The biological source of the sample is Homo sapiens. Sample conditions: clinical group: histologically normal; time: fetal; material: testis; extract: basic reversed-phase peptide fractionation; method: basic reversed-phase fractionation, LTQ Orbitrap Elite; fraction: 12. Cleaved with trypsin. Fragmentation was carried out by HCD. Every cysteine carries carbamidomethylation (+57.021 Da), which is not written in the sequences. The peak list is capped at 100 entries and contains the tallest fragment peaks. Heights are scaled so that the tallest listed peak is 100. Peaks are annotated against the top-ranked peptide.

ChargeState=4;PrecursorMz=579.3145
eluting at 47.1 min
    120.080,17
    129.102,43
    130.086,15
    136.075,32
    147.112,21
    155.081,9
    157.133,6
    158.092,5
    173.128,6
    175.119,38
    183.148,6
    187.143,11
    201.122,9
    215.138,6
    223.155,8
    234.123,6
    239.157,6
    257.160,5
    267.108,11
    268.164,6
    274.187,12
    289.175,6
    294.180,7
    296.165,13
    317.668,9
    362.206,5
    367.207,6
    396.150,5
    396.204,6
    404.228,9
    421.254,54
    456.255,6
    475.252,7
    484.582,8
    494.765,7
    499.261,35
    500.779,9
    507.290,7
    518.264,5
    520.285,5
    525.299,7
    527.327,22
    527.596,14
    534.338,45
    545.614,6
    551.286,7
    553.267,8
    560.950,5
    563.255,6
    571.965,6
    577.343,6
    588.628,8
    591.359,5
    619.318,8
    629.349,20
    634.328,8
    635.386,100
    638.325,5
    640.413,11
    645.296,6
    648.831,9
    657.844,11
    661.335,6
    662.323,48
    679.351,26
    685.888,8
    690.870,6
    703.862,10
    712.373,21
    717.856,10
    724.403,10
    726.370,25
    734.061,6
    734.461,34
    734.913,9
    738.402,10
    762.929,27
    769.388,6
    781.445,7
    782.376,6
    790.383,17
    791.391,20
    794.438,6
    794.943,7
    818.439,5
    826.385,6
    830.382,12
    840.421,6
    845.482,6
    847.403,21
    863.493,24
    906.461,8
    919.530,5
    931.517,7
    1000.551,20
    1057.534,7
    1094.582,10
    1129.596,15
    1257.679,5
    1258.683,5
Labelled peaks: 120.080 = Imm-F | 136.075 = Imm-Y | 155.081 = int. GP | 158.092 = y1-NH3 | 173.128 = int. VT-CO | 175.119 = y1 | 187.143 = int. TI-CO | 201.122 = int. VT | 215.138 = int. TI | 257.160 = y2-NH3 | 267.108 = int. EH | 268.164 = int. GPL | 274.187 = y2 | 362.206 = int. TIF | 367.207 = b3-NH3 | 396.150 = int. EHE | 404.228 = y3-NH3 | 421.254 = y3 | 484.582 = b12^3 | 499.261 = b4 | 500.779 = y8^2 | 527.596 = b13^3 | 534.338 = y4 | 563.255 = int. RDYQ | 629.349 = y10^2 | 634.328 = a5 | 635.386 = y5 | 645.296 = b5-NH3 | 648.831 = b11-H2O^2 | 657.844 = b11^2 | 662.323 = b5 | 685.888 = y11^2 | 717.856 = b12-NH3^2 | 726.370 = b12^2 | 734.061 = y18^3 | 734.461 = y6 | 762.929 = y13^2 | 782.376 = b13-NH3^2 | 790.383 = b6 | 818.439 = y14-NH3^2 | 830.382 = b7-NH3 | 840.421 = b14^2 | 845.482 = y7-H2O | 847.403 = b7 | 863.493 = y7 | 1000.551 = y8 | 1057.534 = b9 | 1129.596 = y9 | 1257.679 = y10 | 1258.683 = y10 M+1
Peptide candidates:
  [Carbamyl]-AIRDYQGPLKEHEVTIFVR | firm, 99%
PTMs: carbamylation on the N-terminus; Theoretical neutral mass: 2313.2230 Da; Matched intensity: 64%; Backbone bonds with an ion: 16 of 18; Protein: ATP-citrate synthase (ACLY, P53396); Precursor neutral mass: 2313.229 Da; Order not shown by the fragments: I2-D4